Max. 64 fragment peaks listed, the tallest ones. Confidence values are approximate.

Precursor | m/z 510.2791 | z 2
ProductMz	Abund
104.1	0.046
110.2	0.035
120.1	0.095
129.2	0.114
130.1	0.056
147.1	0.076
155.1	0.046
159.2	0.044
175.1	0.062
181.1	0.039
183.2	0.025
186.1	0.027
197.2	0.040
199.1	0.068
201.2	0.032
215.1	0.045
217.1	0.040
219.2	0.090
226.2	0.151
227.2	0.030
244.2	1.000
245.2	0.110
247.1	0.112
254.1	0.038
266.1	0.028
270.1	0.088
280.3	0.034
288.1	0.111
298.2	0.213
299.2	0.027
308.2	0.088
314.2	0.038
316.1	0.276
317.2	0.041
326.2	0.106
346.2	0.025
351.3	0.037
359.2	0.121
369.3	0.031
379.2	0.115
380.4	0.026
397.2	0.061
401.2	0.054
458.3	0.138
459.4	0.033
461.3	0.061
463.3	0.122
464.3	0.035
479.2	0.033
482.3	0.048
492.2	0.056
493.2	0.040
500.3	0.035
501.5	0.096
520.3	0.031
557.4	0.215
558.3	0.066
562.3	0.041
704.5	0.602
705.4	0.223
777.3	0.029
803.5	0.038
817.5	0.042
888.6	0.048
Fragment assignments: y1 +K 147.1, y2 +P 244.2, y3 +D 359.2, y4 +V 458.3, y5 +V 557.4, y6 +F 704.5, y7 +V 803.5, b2 +(+27.99)-TS 217.1, b3 +V 316.1, b4 +F 463.3, b5 +V 562.3, y1-H2O 129.2, y2-H2O 226.2, b2-H2O 199.1, b3-H2O 298.2, a3 288.1, prec-H2O(2+) 501.5, imm(F) 120.1, y4 M+1 459.4, b4 M+1 464.3, y5 M+1 558.3, y6 M+1 705.4
Sequence: (+27.99)-TSVFVVDPK (prob. 0.85)
Elemental formula: C47H74N10O15
Monoisotopic mass: 1018.5335 Da
Error: +9.9 ppm
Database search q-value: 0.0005
Neutral mass: 1018.544 Da

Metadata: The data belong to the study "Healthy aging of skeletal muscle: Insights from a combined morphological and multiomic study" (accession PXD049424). Sample origin: Homo sapiens. Conditions of this sample: material: skeletal muscle biopsy; clinical group: healthy (no neuromuscular disorder); extract: whole tissue protein lysate, tryptic digest. Digestion: trypsin. MS instrument: Orbitrap Fusion Lumos | fragmentation: HCD. The fragment scans are low resolution (about ±0.5 m/z).